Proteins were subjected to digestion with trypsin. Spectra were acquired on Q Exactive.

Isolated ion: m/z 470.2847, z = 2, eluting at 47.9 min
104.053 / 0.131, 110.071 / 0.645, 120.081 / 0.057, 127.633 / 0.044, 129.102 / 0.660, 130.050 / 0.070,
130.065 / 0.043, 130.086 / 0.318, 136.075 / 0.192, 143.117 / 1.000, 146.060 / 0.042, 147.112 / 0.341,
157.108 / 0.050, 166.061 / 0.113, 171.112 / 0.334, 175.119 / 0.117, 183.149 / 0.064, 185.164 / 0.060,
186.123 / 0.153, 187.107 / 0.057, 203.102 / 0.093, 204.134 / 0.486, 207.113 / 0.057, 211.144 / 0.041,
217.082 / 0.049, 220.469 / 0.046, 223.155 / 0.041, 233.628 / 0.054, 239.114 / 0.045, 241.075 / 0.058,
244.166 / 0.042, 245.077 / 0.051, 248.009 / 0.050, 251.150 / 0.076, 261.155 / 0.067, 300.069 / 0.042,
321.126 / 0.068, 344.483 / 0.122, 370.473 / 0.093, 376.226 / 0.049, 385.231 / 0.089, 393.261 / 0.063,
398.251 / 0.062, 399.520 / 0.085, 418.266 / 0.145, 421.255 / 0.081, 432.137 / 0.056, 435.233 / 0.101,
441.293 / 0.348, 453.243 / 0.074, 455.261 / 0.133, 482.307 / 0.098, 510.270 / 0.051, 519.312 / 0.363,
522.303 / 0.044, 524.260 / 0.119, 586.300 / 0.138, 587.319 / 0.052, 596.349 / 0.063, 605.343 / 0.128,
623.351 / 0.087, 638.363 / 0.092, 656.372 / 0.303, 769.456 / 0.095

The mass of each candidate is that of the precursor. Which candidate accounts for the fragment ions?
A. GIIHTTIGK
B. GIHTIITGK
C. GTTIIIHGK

Which one? A, GIIHTTIGK. How many b and y ions does each candidate match? 11 for A, 7 for B and 2 for C.

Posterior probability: 0.99
Explained peaks:
immonium H 110.071
y1-H2O 129.102
y1-NH3 130.086
a2 143.117
y1 147.112
b2 171.112
y2-H2O 186.123
y2-NH3 187.107
TT internal 203.102
y2 204.134
IH-CO internal 223.155
HT internal 239.114
IH internal 251.150
y7-H2O^2 376.226
y7^2 385.231
a4 393.261
y4 418.266
b4 421.255
IHTT internal 453.243
y5 519.312
b5 522.303
b6-H2O 605.343
b6 623.351
y6-H2O 638.363
y6 656.372
y7 769.456